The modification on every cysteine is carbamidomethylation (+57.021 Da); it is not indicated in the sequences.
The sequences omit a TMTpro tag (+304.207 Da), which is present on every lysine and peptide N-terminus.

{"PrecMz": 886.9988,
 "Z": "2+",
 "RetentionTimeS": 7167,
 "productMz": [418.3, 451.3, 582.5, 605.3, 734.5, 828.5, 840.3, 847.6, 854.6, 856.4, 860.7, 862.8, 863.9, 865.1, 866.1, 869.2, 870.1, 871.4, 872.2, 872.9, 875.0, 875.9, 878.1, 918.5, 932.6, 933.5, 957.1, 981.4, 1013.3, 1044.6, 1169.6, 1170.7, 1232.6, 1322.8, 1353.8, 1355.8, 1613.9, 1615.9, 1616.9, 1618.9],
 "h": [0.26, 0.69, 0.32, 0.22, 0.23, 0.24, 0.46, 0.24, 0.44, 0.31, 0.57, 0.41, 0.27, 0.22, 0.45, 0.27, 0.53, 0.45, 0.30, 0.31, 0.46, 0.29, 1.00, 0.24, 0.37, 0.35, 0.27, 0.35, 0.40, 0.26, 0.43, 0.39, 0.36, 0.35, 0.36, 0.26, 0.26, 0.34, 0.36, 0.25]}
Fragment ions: 451.3 = y1, 828.5 = y4, 1169.6 = y7, 1355.8 = y9, 418.3 = b1, 1044.6 = b7, 1322.8 = b9, 878.1 = prec-H2O++, 1170.7 = y7 M+1
Peptide call: ISVPEDVYDK 98%
PTMs: only the fixed ones
Formula: C68[13C]14H131N13[15N]4O25
Mass error: -1.3 ppm
Explained intensity: 27%
Backbone bonds with an ion: 5 of 9
Protein's organism: Homo sapiens
Stretches of unproven order: S2-V3, P4-D6, Y8-D9

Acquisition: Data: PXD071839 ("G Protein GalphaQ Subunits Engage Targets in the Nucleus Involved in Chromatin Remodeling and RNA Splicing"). Sample species: Homo sapiens. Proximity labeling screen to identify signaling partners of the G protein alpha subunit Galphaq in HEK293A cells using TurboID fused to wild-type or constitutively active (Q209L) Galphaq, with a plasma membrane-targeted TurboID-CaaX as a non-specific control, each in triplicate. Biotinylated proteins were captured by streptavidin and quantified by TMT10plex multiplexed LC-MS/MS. Sample details: strain: HEK293A; material: cells; extract: streptavidin pulldown of biotinylated proteins; multiplexed conditions: Galphaq(Q209L)-TurboID, Galphaq(wild type)-TurboID, TurboID-CaaX control. The proteins were cleaved with trypsin. Which instrument and fragmentation? Orbitrap Fusion and CID. MS2 resolution: low (0.5 m/z tolerance).